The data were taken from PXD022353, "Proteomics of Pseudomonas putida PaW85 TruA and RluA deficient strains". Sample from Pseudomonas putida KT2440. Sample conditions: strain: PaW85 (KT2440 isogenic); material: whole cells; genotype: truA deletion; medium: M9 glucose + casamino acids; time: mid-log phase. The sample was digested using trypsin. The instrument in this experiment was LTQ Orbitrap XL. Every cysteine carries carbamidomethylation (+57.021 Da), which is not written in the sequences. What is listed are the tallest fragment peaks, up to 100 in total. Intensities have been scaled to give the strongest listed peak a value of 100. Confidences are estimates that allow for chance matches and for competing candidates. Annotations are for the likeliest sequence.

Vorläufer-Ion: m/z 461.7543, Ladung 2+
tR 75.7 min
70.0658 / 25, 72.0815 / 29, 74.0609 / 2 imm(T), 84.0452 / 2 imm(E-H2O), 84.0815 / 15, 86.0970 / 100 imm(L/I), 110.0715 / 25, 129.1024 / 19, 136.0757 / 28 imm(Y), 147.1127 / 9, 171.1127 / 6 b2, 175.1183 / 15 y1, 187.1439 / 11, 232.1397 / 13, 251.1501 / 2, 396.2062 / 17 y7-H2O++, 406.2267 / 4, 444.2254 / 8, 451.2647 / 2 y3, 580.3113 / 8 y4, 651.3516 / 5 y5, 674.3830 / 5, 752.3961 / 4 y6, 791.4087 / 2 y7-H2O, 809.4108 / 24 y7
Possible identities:
1) IGTAEIYR | 99%
Elemental formula: C41H67N11O13 | Matched intensity: 57% | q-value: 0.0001 | Protein: Acetoacetyl-coenzyme A synthetase (aacs, Q88IC8) | Taxon: Pseudomonas putida | Neutral mass: 921.494 Da